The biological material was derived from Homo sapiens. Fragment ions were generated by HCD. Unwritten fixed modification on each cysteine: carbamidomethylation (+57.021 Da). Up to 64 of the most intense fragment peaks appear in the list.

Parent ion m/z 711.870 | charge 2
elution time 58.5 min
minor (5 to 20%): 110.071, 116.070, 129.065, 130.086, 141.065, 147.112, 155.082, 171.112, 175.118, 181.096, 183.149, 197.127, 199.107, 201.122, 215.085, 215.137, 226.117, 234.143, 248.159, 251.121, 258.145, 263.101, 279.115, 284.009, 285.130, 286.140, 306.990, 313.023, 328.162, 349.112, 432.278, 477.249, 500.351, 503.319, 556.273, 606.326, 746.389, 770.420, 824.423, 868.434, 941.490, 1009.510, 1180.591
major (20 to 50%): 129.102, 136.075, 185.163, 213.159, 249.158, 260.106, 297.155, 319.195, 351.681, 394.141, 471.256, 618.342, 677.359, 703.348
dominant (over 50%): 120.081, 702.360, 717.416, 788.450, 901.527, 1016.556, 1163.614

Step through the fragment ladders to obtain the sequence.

Precursor: m/z 711.870; charge: 2+; neutral mass: 1421.725 Da.

Start at 19.018 (water plus a proton) and follow the y series from the C-terminus:
y1 147.112: +128.094 = K
y2 248.159: +101.047 = T
y3 319.195: +71.036 = A
y4 432.278: +113.083 = L/I
y5 503.319: +71.041 = A
y6 618.342: +115.023 = D
y7 717.416: +99.074 = V
y8 788.450: +71.034 = A
y9 901.527: +113.077 = L/I
y10 1016.556: +115.029 = D
y11 1163.614: +147.058 = F
Difference between MH+ and the last y ion: 259.12 = possibly C(+57.02) + V, or K + M, or M + Q

The b series goes from the N-terminus, and its starting value is a proton (1.007):
b? 129.065: +128.058 = possibly Q, or A + G
b? 260.106: +131.041 = M

From these steps alone: [128.058]MFDLAVDALATK. L is written for L/I.

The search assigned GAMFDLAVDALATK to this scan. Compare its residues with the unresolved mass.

128.058 = GA (calculated 128.059)
Peptide mass: 1421.722 Da (calculated).

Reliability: near certain, 99%
Peaks accounted for: 120.081 (Imm-F), 129.065 (b2+), 129.102 (y1-H2O+), 130.086 (y1-NH3+), 147.112 (y1+), 171.112 (AV internal), 248.159 (y2+), 251.121 (MF-CO internal), 260.106 (b3+), 263.101 (FD internal), 279.115 (MF internal), 286.140 (AVD internal), 319.195 (y3+), 394.141 (MFD internal), 432.278 (y4+), 503.319 (y5+), 618.342 (y6+), 703.348 (precursor-NH3++), 717.416 (y7+), 788.450 (y8+), 901.527 (y9+), 1016.556 (y10+), 1163.614 (y11+)